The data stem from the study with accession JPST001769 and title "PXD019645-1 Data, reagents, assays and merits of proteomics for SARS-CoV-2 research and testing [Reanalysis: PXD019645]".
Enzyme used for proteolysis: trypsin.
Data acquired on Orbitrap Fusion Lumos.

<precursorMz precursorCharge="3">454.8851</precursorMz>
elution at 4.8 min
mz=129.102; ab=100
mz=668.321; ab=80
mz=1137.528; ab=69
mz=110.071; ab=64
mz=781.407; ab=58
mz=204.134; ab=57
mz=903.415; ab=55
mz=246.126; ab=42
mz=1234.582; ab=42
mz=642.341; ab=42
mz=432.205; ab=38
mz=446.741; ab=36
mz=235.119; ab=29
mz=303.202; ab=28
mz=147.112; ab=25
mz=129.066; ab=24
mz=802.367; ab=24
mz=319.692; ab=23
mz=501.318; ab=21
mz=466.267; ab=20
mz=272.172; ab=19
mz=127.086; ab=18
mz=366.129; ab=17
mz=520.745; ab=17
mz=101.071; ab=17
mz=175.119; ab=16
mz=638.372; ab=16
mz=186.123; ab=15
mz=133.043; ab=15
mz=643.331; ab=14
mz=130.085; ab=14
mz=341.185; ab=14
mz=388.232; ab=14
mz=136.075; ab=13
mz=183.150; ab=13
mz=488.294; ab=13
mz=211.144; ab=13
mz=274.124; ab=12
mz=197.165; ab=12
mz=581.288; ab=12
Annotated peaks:
175.119: y1
272.172: y2
432.205: y3
642.341: y5
802.367: y6
903.415: y7
520.745: y8^2+
1137.528: y9
1234.582: y10
129.066: b2
101.071: a2
110.071: immonium H
133.043: immonium C(cam)
Top candidate: AGPPHTC[Carbamidomethyl]PLC[Carbamidomethyl]PR (very high)
Elemental formula: C57H91N19O16S2 | Monoisotopic mass: 1361.6333 Da | Error: +0.2 ppm | Matched intensity: 38% | Bonds covered: 9 of 11 | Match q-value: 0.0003 | Order taken from the database: A1-G2, P8-L9